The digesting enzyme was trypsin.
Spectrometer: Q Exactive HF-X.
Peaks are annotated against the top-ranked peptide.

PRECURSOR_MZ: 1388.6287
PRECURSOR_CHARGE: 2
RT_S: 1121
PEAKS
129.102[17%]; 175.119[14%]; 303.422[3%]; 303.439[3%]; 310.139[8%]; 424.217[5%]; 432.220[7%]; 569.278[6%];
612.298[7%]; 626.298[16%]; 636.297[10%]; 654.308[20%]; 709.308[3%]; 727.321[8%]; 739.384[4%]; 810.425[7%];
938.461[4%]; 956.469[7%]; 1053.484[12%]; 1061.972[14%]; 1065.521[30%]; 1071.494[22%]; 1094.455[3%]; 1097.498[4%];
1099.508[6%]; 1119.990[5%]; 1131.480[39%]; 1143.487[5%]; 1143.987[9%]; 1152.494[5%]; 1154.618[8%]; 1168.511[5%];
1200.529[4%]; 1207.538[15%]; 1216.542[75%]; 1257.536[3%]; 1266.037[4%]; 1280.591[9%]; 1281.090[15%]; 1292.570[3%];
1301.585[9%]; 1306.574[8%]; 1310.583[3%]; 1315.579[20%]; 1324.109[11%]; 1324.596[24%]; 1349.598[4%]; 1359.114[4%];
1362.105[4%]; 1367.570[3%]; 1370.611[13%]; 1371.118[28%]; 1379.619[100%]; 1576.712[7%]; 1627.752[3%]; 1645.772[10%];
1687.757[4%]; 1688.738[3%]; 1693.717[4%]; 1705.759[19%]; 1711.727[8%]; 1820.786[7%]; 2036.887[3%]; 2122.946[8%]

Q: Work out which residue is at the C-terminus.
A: R (arginine).

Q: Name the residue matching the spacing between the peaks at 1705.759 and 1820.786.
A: That is a gap of 115.027, so it matches aspartate (D) (residue mass 115.027).

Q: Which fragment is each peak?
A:
- 175.119: y1
- 432.220: y3
- 569.278: y4
- 626.298: y5
- 739.384: y6
- 810.425: y7
- 1099.508: y9
- 1576.712: y13
- 1705.759: y14
- 1820.786: y15
- 2122.946: y18
- 1061.972: y18^2
- 1216.542: y21^2
- 1280.591: y22^2
- 1324.109: y23^2
- 654.308: b6
- 956.469: b9
- 1071.494: b10
- 1200.529: b11
- 1687.757: y14-H2O
- 1688.738: y14-NH3
- 1207.538: y21-H2O^2
- 424.217: b4-H2O
- 636.297: b6-H2O
- 938.461: b9-H2O
- 1053.484: b10-H2O
- 1292.570: b23-H2O^2
- 1379.619: prec-H2O^2
- 310.139: int(PPD)
- 612.298: int(PPDSSK)
- 1281.090: y22^2 iso1

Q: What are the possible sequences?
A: ESKPPDSSKDECM(+15.99)VKWCAIGHQER (confident, 98%)

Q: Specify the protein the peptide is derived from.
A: Serotransferrin (TF, Q29443, Bos taurus), residues 351 to 374.

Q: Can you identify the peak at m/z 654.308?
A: The ion b6 gives the peak at m/z 654.308; it corresponds to the first 6 residues (ESKPPD), charge 1+.